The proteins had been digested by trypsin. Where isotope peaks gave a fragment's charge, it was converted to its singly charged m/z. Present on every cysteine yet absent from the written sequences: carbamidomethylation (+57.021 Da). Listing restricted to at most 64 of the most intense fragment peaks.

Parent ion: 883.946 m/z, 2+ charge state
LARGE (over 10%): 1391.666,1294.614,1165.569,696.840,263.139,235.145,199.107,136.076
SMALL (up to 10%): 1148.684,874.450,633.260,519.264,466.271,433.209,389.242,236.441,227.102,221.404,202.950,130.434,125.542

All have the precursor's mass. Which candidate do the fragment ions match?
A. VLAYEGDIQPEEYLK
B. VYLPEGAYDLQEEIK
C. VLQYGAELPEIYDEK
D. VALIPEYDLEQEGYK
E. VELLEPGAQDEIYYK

B, which is VYLPEGAYDLQEEIK.

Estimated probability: 99%
Identified fragments:
y3: 389.242
y7: 874.450
y8^2: 519.264
y10: 1165.569
y11: 1294.614
y12: 1391.666
b2: 263.139
a2: 235.145
int PE-CO: 199.107
int PE: 227.102
immonium Y: 136.076